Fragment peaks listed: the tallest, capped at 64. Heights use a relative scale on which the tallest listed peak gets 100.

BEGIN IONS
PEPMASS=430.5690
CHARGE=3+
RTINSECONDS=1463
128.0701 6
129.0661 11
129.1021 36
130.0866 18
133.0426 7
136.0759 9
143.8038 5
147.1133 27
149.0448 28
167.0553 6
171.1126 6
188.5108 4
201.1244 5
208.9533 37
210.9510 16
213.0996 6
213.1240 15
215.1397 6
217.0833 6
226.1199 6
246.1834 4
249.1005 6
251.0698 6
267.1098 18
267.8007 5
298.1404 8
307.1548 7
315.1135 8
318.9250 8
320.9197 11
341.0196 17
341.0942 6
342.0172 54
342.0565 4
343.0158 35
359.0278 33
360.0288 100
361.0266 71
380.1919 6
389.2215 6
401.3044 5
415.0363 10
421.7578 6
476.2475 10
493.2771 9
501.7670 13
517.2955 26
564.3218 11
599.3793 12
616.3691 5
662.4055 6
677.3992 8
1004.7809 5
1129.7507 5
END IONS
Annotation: 147.1133 -> y1 +K, 476.2475 -> y5, 307.1548 -> y6++ +H, 267.1098 -> b2 +HE, 380.1919 -> b3 +I, 493.2771 -> b4 +I, 564.3218 -> b5 +A, 677.3992 -> b6 +L, 129.1021 -> y1-H2O, 130.0866 -> y1-NH3, 249.1005 -> b2-H2O
Match: HEIIALHSAGNK
Assignment confidence: 99%
PTMs: none
Calculated monoisotopic mass: 1288.6888 Da
Explained intensity: 19%
Bonds covered: 7 of 11
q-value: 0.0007
Residues whose order the peaks leave open: H1-E2, S8-N11

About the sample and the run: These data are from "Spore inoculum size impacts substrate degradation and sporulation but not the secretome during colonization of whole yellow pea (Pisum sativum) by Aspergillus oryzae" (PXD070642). The study covers Lathyrus oleraceus and Aspergillus oryzae RIB40. Aqueous extracts of colonized peas; SDC lysis, TCEP/CAA reduction-alkylation, Lys-C/trypsin digestion, C18 cleanup; nanoLC C18 85 min gradient, Orbitrap Exploris 480 DDA HCD, technical triplicates. Digest: trypsin. Data acquired on Orbitrap Exploris 480.